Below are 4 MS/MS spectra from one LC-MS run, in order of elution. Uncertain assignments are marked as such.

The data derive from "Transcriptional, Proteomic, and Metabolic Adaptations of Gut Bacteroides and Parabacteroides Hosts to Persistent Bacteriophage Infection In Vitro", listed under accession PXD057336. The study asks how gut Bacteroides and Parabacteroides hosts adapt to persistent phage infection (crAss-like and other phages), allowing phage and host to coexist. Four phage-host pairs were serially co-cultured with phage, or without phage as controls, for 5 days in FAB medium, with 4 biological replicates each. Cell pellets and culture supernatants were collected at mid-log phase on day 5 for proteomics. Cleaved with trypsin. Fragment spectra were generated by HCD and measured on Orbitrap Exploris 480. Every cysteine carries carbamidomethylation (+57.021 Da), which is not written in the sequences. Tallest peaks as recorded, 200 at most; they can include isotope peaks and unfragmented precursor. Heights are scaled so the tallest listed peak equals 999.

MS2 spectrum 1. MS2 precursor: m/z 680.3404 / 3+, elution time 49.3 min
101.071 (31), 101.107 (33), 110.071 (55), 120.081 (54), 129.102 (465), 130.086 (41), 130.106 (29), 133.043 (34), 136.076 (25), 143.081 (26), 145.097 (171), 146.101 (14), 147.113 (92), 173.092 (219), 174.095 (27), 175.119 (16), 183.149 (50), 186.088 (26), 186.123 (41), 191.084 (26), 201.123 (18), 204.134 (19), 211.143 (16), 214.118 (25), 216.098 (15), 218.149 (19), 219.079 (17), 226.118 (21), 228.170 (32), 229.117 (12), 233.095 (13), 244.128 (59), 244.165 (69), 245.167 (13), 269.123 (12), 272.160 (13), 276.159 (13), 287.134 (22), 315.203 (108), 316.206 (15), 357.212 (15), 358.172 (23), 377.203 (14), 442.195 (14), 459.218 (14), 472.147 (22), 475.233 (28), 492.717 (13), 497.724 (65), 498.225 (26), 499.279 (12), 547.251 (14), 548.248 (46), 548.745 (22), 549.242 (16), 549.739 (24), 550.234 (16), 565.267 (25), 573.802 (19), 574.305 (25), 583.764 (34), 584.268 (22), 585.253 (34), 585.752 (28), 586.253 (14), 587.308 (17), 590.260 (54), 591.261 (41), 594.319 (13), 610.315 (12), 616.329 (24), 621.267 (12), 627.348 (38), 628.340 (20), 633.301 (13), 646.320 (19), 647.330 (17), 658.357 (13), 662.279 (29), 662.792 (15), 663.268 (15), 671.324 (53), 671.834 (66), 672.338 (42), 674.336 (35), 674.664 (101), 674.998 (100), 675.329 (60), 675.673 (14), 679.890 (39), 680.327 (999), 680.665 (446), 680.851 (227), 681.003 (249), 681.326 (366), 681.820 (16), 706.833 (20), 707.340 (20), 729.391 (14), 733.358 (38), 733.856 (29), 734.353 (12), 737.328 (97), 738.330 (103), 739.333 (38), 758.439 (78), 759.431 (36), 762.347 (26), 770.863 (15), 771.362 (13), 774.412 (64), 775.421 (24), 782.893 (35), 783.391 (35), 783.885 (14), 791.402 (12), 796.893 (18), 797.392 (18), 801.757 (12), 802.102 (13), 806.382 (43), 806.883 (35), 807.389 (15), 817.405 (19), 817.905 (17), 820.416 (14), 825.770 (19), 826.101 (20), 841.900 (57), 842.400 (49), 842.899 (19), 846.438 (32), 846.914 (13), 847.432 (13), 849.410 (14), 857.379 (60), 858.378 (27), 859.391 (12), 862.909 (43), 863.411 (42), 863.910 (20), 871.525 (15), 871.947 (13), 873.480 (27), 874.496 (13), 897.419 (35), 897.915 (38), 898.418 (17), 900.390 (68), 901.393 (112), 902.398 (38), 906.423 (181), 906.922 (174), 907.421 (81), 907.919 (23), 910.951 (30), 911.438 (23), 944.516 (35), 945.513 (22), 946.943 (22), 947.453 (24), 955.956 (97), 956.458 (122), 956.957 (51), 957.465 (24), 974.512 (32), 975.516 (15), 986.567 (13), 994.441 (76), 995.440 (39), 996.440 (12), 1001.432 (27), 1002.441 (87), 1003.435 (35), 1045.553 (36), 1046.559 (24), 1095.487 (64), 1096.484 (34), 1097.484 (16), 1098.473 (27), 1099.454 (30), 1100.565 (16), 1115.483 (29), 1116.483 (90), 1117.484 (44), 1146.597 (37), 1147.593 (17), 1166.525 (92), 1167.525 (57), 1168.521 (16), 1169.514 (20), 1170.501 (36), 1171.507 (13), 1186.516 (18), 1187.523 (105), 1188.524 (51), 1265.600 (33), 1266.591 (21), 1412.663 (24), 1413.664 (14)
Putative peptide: KVEAAQFVATHD[Dehydrated]GEVCPAK
Conf.: tentative, 55%
Could also be: KVEAAQFVATHDGE[Dehydrated]VCPAK - doubtful, 30%
The site of the modification is ambiguous.
Precursor neutral mass: 2037.999 Da
Annotated peaks (top candidate):
ion	m/z
y1-H2O	129.10
y17^2	906.42
y17^2 isotope	906.92
y18^2 isotope	956.46
y3	315.20
precursor-NH3^3	674.66
precursor-NH3^3 isotope	675.00
y18^2	955.96
y11	1166.53
y1	147.11
y17^2 2nd isotope	907.42
y9	994.44
y9^2	497.72
y10	1095.49
b7	774.41
precursor-NH3^3 2nd isotope	675.33
y8	857.38
y16^2	841.90
y11 isotope	1167.53
imm H	110.07
imm F	120.08
y18^2 2nd isotope	956.96
y16^2 isotope	842.40
y10^2	548.25
b16^2	862.91
y15^2	806.38
b16^2 isotope	863.41
y1-NH3	130.09
y9 isotope	995.44
y17-H2O^2 isotope	897.92
b6	627.35
b14^2	733.36
b10	1045.55
b9	944.52
y15^2 isotope	806.88
y17-H2O^2	897.42
precursor-H2O^3	674.34
b15^2	782.89
b15^2 isotope	783.39
y11^2	583.76
imm C(cam)	133.04
y10 isotope	1096.48
y12	1265.60
a1	101.11
b2	228.17
imm Q	101.07
y1-H2O isotope	130.11
b14^2 isotope	733.86
y4	475.23
b8	873.48
y8 isotope	858.38
y9^2 isotope	498.23
y14-NH3^2	762.35
y5	574.31
b10 isotope	1046.56
b18^2 isotope	947.45
y13	1412.66
b7 isotope	775.42
y18^2 3rd isotope	957.47
b17^2	911.44
y17^2 3rd isotope	907.92
b18^2	946.94
y10^2 isotope	548.75
y11^2 isotope	584.27
b9 isotope	945.51
y11 3rd isotope	1169.51
y13^2 isotope	707.34
b16^2 2nd isotope	863.91
y13^2	706.83
y16^2 2nd isotope	842.90
y2	218.15
y2-NH3	201.12
y17-H2O^2 2nd isotope	898.42
b2-NH3	211.14
y11 2nd isotope	1168.52
y10 2nd isotope	1097.48
y10^2 2nd isotope	549.24
b3	357.21
y15^2 2nd isotope	807.39
y3 isotope	316.21
y14^2	770.86
y13 isotope	1413.66
y14^2 isotope	771.36
internal VAT	272.16
y12^2	633.30
b14^2 2nd isotope	734.35
y9 2nd isotope	996.44
b6-NH3	610.32

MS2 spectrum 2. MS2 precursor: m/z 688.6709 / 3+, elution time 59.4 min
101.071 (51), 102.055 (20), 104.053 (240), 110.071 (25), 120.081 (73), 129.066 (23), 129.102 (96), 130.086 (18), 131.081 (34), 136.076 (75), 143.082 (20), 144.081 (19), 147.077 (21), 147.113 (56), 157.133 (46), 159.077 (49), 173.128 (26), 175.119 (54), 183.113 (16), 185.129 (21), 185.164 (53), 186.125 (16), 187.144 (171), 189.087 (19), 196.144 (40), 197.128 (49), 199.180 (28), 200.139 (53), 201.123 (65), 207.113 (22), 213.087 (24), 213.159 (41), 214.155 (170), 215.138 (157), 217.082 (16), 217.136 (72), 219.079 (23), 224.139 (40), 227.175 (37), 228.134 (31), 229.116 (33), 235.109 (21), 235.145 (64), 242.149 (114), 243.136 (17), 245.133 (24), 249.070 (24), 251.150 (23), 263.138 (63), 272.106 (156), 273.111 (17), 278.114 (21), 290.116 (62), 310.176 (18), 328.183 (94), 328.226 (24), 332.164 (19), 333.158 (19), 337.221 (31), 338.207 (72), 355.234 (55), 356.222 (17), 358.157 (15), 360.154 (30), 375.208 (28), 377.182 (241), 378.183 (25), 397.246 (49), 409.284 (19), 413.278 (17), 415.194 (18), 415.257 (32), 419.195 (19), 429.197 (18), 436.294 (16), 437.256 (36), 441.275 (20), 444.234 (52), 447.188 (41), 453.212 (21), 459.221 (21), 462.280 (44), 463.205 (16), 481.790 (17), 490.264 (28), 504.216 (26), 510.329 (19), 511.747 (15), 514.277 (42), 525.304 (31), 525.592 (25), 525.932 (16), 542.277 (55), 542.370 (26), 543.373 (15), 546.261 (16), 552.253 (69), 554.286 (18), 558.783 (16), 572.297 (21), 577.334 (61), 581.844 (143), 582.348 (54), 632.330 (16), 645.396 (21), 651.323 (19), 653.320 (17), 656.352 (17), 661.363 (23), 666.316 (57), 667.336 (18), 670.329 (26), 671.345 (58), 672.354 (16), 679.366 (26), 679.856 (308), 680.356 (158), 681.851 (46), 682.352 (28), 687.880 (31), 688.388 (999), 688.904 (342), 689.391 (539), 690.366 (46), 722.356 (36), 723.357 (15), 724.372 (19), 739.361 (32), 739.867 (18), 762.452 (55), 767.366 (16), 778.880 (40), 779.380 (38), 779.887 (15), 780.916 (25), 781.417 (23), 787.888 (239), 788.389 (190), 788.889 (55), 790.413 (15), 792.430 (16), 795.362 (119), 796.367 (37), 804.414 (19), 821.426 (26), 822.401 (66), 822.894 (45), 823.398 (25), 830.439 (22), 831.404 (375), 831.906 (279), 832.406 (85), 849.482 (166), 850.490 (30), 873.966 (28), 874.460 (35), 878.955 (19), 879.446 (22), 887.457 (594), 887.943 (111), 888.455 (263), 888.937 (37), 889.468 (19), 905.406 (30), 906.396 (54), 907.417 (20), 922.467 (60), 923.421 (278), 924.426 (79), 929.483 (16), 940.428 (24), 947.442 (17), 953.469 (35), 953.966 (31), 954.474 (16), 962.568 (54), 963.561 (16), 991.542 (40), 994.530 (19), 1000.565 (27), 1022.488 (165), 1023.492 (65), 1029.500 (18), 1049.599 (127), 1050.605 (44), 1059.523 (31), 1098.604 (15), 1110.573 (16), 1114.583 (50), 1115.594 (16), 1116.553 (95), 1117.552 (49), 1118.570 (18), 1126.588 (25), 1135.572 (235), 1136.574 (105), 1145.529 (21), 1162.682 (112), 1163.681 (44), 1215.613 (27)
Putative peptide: ASMISPDFVGHTVAVHN[Ammonia-loss]GNK
Conf.: doubtful, 35%
Could also be: ASMISPDFVGHTVAVHNGN[Ammonia-loss]K - doubtful, 35%
The site of the modification is ambiguous.
Precursor neutral mass: 2062.991 Da
Annotated peaks (top candidate):
ion	m/z
y16^2	831.40
y16^2 isotope	831.91
imm M	104.05
y15^2	787.89
y15^2 isotope	788.39
b3-H2O	272.11
y17^2	887.94
y1-H2O	129.10
y11	1116.55
y16^2 2nd isotope	832.41
imm F	120.08
y5	552.25
y16-H2O^2	822.40
b3	290.12
y9	922.47
y1	147.11
y15^2 2nd isotope	788.89
y11 isotope	1117.55
b2	159.08
y13^2	681.85
internal SPDF	447.19
y15-H2O^2	778.88
y15-H2O^2 isotope	779.38
y7	722.36
y18^2	953.47
y2^2	131.08
y14^2	739.36
y18^2 isotope	953.97
y10	1059.52
internal PDF	360.15
y13^2 isotope	682.35
y12	1215.61
y8	821.43
imm H	110.07
internal PDFV	459.22
internal SMIS	419.20
internal SMI	332.16
y6	651.32
y4	415.19
y1-NH3	130.09
y14^2 isotope	739.87
b3-H2O isotope	273.11
y18^2 2nd isotope	954.47
y11^2	558.78
y15-H2O^2 2nd isotope	779.89
y7 isotope	723.36

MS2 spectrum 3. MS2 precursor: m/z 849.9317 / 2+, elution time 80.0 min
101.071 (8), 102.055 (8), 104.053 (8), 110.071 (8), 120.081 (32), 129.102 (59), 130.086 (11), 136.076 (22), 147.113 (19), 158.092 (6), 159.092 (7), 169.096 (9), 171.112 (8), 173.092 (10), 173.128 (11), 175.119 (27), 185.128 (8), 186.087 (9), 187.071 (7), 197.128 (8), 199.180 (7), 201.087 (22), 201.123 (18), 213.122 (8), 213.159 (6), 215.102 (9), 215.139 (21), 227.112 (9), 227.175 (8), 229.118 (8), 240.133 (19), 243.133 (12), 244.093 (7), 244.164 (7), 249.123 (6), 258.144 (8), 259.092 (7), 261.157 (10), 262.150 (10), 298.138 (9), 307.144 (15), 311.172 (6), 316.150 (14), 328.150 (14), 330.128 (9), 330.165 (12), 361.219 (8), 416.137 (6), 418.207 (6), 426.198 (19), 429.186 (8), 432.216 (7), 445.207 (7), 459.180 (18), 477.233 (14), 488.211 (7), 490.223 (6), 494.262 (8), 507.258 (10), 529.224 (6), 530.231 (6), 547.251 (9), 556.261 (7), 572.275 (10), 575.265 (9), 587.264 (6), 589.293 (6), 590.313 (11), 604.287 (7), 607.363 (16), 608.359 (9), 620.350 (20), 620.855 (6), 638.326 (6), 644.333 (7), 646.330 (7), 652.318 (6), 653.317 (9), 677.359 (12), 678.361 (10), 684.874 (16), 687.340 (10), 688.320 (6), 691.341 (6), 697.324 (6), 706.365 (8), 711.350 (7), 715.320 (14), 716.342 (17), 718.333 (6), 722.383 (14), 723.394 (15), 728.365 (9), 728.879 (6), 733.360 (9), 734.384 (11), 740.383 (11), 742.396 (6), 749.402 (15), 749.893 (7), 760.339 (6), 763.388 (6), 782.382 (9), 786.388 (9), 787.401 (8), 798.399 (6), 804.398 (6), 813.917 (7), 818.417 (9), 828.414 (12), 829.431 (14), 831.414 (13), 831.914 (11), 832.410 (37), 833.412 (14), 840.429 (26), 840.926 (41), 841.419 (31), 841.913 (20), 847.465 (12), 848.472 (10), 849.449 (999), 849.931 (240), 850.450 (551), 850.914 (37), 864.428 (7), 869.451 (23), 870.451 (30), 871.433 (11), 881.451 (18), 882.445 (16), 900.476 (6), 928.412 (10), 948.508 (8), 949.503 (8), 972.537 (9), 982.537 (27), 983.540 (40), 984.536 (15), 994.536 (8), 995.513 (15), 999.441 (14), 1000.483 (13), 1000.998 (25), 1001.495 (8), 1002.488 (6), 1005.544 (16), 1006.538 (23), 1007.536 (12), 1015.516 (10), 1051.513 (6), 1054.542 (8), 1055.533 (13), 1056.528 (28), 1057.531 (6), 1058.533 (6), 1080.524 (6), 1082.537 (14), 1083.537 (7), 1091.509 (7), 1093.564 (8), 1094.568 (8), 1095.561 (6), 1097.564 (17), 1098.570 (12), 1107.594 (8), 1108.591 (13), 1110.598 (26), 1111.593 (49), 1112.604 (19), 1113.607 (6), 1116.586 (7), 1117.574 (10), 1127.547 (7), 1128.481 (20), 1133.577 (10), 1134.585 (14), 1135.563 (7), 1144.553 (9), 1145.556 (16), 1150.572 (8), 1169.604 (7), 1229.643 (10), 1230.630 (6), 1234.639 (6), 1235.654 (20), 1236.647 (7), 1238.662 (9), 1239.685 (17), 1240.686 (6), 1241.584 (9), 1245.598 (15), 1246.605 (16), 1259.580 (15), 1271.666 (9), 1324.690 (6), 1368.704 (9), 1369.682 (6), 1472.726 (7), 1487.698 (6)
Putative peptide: AEEEKQLFDFVVSR selected as M+2
Conf.: confident, 98%
Could also be: nothing close
Intensity explained: 14%; Precursor neutral mass: 1697.849 Da (M+2 peak)
Annotated peaks:
ion	m/z
y9 isotope	1111.59
precursor-NH3^2 isotope	840.93
y8 isotope	983.54
imm F	120.08
y7 isotope	870.45
y1	175.12
y8	982.54
precursor-NH3^2	840.43
y9	1110.60
y7	869.45
b2	201.09
y9 2nd isotope	1112.60
b4	459.18
y5	607.36
y8 2nd isotope	984.54
y6	722.38
b6	715.32
b7	828.41
y12-NH3^2	740.38
a2	173.09
y2	262.15
b3	330.13
y3	361.22
y9-NH3 isotope	1094.57
imm Q	101.07
imm E	102.06
y9-NH3	1093.56
y13-H2O^2	804.40
b5	587.26
y9 3rd isotope	1113.61
y1-NH3	158.09
b6-H2O	697.32

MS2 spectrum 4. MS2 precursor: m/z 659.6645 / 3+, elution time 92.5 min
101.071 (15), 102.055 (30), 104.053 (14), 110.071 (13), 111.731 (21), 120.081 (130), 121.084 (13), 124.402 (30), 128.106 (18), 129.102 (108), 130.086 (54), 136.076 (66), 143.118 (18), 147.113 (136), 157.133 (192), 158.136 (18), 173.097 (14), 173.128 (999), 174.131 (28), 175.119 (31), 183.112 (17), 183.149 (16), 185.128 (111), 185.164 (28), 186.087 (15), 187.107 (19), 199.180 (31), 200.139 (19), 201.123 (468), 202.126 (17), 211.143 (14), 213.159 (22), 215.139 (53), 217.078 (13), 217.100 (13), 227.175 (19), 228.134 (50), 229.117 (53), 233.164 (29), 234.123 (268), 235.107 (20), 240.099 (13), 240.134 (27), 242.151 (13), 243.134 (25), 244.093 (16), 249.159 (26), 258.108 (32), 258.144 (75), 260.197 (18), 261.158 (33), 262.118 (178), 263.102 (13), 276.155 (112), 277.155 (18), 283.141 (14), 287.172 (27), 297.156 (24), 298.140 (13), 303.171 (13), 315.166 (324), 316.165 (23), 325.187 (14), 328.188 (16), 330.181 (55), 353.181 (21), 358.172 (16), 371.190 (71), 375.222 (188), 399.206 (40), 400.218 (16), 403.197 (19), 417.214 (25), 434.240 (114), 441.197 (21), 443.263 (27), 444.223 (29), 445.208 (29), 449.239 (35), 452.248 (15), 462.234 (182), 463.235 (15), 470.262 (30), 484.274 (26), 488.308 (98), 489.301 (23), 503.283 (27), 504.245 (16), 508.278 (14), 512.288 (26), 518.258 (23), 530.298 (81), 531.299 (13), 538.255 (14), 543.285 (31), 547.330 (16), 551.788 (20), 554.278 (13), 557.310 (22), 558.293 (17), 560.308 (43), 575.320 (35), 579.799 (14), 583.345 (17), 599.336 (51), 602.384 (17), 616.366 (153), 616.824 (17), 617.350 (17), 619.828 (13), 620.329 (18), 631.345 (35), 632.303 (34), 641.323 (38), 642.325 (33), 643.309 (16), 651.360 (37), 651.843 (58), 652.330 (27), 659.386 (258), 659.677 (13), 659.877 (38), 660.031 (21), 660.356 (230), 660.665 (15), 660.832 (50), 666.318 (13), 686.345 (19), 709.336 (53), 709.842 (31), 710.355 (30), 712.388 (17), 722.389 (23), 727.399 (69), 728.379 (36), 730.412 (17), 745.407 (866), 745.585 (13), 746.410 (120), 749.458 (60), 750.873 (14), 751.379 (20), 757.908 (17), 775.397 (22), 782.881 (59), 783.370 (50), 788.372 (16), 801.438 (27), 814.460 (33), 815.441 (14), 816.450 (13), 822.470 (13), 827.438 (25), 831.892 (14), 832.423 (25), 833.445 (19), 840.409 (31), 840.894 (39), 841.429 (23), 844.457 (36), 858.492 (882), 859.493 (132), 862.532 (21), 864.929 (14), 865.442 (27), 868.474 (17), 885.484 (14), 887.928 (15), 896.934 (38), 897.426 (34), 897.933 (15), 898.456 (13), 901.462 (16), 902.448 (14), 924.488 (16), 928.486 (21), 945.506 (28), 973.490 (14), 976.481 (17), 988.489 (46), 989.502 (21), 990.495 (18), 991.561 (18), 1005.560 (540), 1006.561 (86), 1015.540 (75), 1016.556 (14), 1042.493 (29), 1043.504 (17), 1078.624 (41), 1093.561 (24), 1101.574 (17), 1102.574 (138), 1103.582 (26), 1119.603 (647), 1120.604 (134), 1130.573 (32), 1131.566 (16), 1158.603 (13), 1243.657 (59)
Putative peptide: AILDFN[Deamidated]GSGLSLM[Oxidation]EISHR
Conf.: doubtful, 25%
Could also be: nothing close
Precursor neutral mass: 1975.972 Da
Annotated peaks:
ion	m/z
a2	157.13
imm F	120.08
b2	185.13
y14^2	782.88
y13^2	709.34
y8	988.49
b5	560.31
y3	399.21
y16^2	896.93
y13^2 isotope	709.84
y1	175.12
imm E	102.06
y4	512.29
y8 isotope	989.50
y14-CH4SO^2 isotope	751.38
a2 isotope	158.14
y9	1101.57
y7	901.46
y6	788.37
y8-CH4SO	924.49
y12-NH3^2	643.31
y16-H2O^2	887.93
y14-CH4SO^2	750.87
imm M	104.05
y16-CH4SO^2	864.93
y10^2	579.80
imm F isotope	121.08
y10	1158.60
imm H	110.07